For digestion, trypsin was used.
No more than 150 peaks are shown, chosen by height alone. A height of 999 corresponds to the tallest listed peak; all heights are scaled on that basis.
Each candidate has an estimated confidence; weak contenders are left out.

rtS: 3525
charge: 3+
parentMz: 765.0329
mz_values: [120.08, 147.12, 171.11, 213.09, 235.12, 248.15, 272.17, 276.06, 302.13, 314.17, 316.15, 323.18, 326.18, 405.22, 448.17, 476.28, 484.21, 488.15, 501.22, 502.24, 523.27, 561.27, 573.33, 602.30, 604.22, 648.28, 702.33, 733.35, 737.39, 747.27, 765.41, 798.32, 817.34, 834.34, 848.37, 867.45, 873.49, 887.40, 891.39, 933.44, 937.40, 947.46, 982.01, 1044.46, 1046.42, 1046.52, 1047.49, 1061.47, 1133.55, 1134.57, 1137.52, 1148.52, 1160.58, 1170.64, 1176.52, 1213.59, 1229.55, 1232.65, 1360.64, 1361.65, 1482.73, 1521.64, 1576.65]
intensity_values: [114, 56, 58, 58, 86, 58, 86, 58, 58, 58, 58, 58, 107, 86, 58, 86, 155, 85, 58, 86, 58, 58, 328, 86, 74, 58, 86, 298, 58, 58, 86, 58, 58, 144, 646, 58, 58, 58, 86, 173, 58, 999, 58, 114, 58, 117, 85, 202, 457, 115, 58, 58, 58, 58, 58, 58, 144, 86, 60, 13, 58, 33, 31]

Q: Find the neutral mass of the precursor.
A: The calculation (m/z − 1.00728) × 3 returns 2292.077 Da.

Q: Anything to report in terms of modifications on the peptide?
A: Yes. Present: carbamidomethylation on C16.

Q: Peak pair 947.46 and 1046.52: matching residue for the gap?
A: A difference of 99.06 is observed; it matches valine (V), residue mass 99.07.

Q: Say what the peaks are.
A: 147.12 y1 | 248.15 y2 | 476.28 y4 | 573.33 y5 | 733.35 y6 | 848.37 y7 | 947.46 y8 | 1046.52 y9 | 1133.55 y10 | 1232.65 y11 | 1360.64 y12 | 171.11 b2 | 272.17 b3 | 501.22 b5 | 648.28 b6 | 834.34 b8 | 933.44 b9 | 1061.47 b10 | 1160.58 b11 | 484.21 b5-NH3 | 702.33 b7-NH3 | 817.34 b8-NH3 | 1044.46 b10-NH3 | 1229.55 b12-H2O | 213.09 internal PD | 276.06 internal DC(+57.02) | 314.17 internal VVD | 326.18 internal PDL | 488.15 internal DC(+57.02)PD | 120.08 immonium F | 1134.57 y10 M+1 | 1361.65 y12 M+1

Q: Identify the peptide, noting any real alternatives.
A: GLTDNFADVQVSVVDC(+57.02)PDLTK [99%]

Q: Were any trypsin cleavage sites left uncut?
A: None were missed.

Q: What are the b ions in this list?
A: b2, b3, b5, b6, b8, b9, b10 and b11.

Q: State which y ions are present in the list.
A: y1, y2, y4, y5, y6, y7, y8, y9, y10, y11 and y12.